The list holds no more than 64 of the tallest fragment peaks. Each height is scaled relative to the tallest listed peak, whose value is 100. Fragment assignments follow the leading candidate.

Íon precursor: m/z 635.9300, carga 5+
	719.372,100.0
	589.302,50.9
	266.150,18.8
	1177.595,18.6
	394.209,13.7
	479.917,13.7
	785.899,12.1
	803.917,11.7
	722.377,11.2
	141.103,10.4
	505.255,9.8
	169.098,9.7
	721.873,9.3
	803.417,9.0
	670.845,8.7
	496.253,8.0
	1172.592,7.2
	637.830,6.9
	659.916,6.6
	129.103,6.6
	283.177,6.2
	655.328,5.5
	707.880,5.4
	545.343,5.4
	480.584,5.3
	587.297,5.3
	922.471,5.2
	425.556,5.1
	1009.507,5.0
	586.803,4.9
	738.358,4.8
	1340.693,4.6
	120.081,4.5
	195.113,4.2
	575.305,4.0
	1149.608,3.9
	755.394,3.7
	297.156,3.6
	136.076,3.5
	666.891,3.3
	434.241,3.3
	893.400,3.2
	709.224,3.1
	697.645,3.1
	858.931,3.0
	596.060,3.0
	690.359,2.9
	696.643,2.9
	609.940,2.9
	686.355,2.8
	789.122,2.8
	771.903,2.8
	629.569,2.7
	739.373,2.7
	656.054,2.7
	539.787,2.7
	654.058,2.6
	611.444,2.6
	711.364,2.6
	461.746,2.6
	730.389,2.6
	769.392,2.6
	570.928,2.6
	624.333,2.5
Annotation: 545.343 y4, 1172.592 y11, 586.803 y11^2+, 1340.693 y13 +PA, 670.845 y13^2+, 719.372 y14^2+ +P, 479.917 y14^3+, 803.417 y16^2+ +PA, 738.358 b6, 922.471 b8 +LA, 461.746 b8^2+, 1009.507 b9 +S, 505.255 b9^2+, 1177.595 b11 +PA, 589.302 b11^2+, 637.830 b12^2+ +P, 425.556 b12^3+, 686.355 b13^2+ +P, 721.873 b14^2+ +A, 785.899 b15^2+ +Q, 129.103 y1-H2O, 858.931 y17-NH3^2+, 496.253 b9-H2O^2+, 1149.608 a11, 141.103 internal-PA-CO, 169.098 internal-PA, 195.113 internal-PP, 266.150 internal-PAP, 297.156 internal-PAQ, 394.209 internal-PPAQ, 434.241 internal-PAPPA, 722.377 b14^2+ M+1, 803.917 y16^2+ M+1
Putative IDs:
1. DSLREHLASPAPPAQPAPPAPASAADDERLK | 90%
Monoisotopic mass: 3174.6058 Da; Precursor mass error: +2.5 ppm; Share of listed intensity explained: 78%; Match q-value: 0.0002; Protein match: Ribosome-binding protein 1-like isoform X1 (LOC113504836, A0A7E5WSG9); Location: 773-803; Precursor neutral mass: 3174.614 Da

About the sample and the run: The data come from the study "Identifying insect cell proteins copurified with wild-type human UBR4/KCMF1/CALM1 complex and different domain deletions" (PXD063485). The sample material stems from Trichoplusia ni. Sample conditions: strain: High Five cells; material: purified recombinant human UBR4/KCMF1/CALM1 complex with copurified insect proteins; extract: HisTrap affinity and size-exclusion purification. Enzyme used for proteolysis: Asp-N. These are HCD spectra acquired on Orbitrap Exploris 480.